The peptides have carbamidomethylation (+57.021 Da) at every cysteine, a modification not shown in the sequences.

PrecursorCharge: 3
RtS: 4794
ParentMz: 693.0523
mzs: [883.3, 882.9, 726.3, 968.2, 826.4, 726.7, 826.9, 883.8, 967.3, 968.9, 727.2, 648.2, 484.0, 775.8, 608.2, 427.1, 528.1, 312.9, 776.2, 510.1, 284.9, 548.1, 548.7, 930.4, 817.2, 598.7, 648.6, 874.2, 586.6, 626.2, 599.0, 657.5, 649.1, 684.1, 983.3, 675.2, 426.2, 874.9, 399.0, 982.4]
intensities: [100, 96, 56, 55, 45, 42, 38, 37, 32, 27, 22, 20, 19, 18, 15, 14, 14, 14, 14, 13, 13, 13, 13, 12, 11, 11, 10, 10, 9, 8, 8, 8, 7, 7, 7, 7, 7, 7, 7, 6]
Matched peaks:
967.3	y8
598.7	y10++
648.2	y11++
726.3	y13++
775.8	y14++
826.4	y15++
883.3	y16++
968.2	y18++
426.2	b5
626.2	b7
982.4	b11
874.2	y16-H2O++
Rank 1: AAGILTVGVVTKPFTFEGNR
ID confidence: strong
PTMs: none; Intensity explained: 42%; Cleavages seen: 9 of 19; Neutral mass: 2076.135 Da; Stretches of unproven order: G3-I4, G8-V9, P13-R20

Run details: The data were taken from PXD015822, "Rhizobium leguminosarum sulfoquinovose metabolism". Source organism: Rhizobium cf. leguminosarum. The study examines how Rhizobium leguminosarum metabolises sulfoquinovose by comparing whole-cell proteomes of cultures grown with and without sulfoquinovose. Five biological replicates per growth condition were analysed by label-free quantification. Sample details: material: whole cell lysate; treatment: sulfoquinovose. Peptides were produced with trypsin as the protease. Setup: LTQ Orbitrap Elite, CID. Fragments were measured at unit resolution, so match them within 0.5 m/z.